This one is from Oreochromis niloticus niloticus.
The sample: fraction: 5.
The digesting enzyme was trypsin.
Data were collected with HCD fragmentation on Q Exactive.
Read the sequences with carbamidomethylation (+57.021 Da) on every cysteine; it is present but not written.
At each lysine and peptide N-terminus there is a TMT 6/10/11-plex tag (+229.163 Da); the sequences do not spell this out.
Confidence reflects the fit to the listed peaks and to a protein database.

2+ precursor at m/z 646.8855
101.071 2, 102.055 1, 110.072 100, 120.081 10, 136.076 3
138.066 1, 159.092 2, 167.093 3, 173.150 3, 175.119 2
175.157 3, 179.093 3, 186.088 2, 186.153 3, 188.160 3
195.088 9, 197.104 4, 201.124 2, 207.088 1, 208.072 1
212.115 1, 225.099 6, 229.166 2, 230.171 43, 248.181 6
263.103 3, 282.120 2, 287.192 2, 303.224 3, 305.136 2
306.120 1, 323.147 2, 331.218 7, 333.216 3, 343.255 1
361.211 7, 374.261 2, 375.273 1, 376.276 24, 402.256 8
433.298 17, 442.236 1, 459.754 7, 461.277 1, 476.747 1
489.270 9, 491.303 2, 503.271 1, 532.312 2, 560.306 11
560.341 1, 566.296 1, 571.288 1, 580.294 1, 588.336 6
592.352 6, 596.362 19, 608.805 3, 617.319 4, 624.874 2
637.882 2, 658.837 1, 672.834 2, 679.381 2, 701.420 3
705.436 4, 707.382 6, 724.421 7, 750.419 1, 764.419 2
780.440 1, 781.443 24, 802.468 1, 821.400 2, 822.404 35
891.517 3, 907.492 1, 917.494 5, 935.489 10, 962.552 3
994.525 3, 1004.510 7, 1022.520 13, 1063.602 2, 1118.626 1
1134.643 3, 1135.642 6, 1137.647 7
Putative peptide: TAWITDK (99%)
Modifications: only the fixed ones
Share of listed intensity explained: 23%
Cleavages seen: 6 of 6
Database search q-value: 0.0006
Source protein: Di-N-acetylchitobiase (CTBS, A0A669BT36)
Taxon: Oreochromis niloticus
Neutral mass: 1291.756 Da
Order not shown by the fragments: none
Annotated peaks: 159.092 = Imm-W | 230.171 = intact tag | 303.224 = a1+ | 331.218 = b1+ | 374.261 = a2+ | 376.276 = y1+ | 402.256 = b2+ | 491.303 = y2+ | 560.341 = a3+ | 588.336 = b3+ | 592.352 = y3+ | 637.882 = parent-H2O++ | 701.420 = b4+ | 705.436 = y4+ | 802.468 = b5+ | 891.517 = y5+ | 917.494 = b6+ | 962.552 = y6+
Probably mixed in: MQAFDLSHGQYGK, 3+, precursor 647.34. Ions: 433.298 = y2+ | 489.270 = b2+ | 560.306 = b3+ | 596.362 = y3+ | 724.421 = y4+ | 781.443 = y5+ | 822.404 = b5+ | 935.489 = b6+ | 1022.520 = b7+